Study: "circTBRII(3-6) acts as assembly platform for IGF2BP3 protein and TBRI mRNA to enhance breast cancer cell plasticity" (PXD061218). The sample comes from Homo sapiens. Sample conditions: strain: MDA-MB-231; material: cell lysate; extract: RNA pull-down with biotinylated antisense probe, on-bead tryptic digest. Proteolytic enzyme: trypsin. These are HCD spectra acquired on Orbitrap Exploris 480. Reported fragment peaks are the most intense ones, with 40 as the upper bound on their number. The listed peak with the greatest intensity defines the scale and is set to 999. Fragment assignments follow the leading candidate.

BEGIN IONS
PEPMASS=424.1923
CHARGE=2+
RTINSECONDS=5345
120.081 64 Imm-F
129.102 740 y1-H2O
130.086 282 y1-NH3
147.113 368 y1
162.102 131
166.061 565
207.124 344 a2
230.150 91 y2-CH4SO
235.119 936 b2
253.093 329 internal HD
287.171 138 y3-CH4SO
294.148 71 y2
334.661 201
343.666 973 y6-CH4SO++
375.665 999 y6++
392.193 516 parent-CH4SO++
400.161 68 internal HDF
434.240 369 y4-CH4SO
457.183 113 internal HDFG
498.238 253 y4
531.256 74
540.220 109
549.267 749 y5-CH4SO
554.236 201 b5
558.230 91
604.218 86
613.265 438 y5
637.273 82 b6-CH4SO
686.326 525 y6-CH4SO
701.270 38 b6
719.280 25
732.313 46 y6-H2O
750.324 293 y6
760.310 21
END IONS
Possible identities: {"PHDFGM(ox)K": "99%"}
PTMs: oxidation on M6
Theoretical neutral mass: 846.3694 Da
Error: +0.7 ppm
Explained intensity: 87%
Bond coverage: 5 of 6
Taxon: Homo sapiens
Observed mass: 846.370 Da
Specificity: one end was not made by the enzyme